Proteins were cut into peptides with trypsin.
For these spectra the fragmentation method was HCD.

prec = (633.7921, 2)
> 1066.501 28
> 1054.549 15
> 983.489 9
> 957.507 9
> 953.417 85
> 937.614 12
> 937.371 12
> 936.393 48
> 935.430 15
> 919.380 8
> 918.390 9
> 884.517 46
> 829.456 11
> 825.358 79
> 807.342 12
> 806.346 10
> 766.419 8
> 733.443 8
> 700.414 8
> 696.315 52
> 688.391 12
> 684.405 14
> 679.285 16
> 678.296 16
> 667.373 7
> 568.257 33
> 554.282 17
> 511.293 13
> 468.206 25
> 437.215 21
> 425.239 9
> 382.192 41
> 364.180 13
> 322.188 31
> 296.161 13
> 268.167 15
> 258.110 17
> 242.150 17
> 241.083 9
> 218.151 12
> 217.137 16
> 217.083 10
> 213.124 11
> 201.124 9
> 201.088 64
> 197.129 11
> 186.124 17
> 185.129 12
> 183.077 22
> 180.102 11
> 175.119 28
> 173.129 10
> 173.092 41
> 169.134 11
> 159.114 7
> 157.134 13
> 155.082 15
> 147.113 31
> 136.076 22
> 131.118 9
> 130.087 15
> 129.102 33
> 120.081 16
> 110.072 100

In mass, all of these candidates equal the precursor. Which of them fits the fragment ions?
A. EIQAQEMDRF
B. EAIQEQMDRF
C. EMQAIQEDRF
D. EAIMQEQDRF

B. Series b and y, matched ions: 4 for A, 8 for B, 2 for C and 5 for D.

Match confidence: very strong
Fragment annotation:
- y7, 953.417
- y6, 825.358
- b2, 201.088
- y5, 696.315
- y7-17, 936.393
- a2, 173.092
- y4, 568.257
- y2, 322.188
- y8, 1066.501
- y7-18(2+), 468.206
- b2-18, 183.077
- y3, 437.215
- int. IQ, 242.150
- int. QE, 258.110
- immonium F, 120.081
- y5-17, 679.285
- b3-18, 296.161
- int. AI-28, 157.134
- y6-18, 807.342
- int. AI, 185.129